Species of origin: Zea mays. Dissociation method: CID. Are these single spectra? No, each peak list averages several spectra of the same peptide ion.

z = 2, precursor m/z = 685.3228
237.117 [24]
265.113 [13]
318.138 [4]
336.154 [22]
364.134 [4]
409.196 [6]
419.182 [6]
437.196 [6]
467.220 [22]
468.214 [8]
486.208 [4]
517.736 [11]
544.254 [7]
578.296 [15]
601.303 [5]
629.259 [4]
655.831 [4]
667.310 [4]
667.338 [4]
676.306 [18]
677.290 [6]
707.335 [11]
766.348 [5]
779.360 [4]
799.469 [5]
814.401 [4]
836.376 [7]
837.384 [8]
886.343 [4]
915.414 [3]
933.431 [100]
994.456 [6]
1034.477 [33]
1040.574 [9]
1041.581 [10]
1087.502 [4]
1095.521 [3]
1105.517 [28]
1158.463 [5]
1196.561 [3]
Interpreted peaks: 578.296: y4, 707.335: y5 +E, 836.376: y6 +E, 933.431: y7 +P, 467.220: y7(2+), 1034.477: y8 +T, 517.736: y8(2+), 1105.517: y9 +A, 265.113: b2 +TY, 336.154: b3 +A, 437.196: b4 +T, 915.414: y7-H2O, 1087.502: y9-H2O, 544.254: y9-H2O(2+), 318.138: b3-H2O, 419.182: b4-H2O, 237.117: a2, 409.196: a4, 676.306: p-H2O(2+)
Leading candidate: TYATPEEFQQR - 0.99
Monoisotopic mass: 1368.6310 Da
Matched intensity: 76%
Cleavages seen: 6 of 10
Residues the ladder does not order: T1-Y2, F8-R11